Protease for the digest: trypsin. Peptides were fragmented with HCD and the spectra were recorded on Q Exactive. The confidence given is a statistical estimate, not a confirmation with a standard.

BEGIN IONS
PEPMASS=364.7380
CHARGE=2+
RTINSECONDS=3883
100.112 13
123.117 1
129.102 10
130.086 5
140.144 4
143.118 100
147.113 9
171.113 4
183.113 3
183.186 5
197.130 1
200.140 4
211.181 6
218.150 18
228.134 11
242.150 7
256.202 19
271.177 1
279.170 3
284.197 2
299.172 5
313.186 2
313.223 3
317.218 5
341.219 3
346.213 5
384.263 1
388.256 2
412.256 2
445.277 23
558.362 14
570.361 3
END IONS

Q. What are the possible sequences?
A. [Carbamidomethyl]-ILGAVAK (good)

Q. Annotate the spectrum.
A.
| m/z | ion |
|---|---|
| 129.102 | y1-H2O |
| 130.086 | y1-NH3 |
| 143.118 | a1 |
| 147.113 | y1 |
| 171.113 | b1 |
| 200.140 | y2-H2O |
| 218.150 | y2 |
| 228.134 | internal GAV |
| 242.150 | internal LGA |
| 256.202 | a2 |
| 284.197 | b2 |
| 299.172 | internal GAVA |
| 313.223 | a3 |
| 317.218 | y3 |
| 341.219 | b3 |
| 384.263 | a4 |
| 388.256 | y4 |
| 412.256 | b4 |
| 445.277 | y5 |
| 558.362 | y6 |

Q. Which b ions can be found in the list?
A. b1, b2, b3 and b4.

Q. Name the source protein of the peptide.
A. Vinculin (VCL, P18206), residues 824 to 830; the same sequence is also encoded elsewhere (other genes: 1).

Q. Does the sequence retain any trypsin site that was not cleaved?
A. Missed cleavages: none.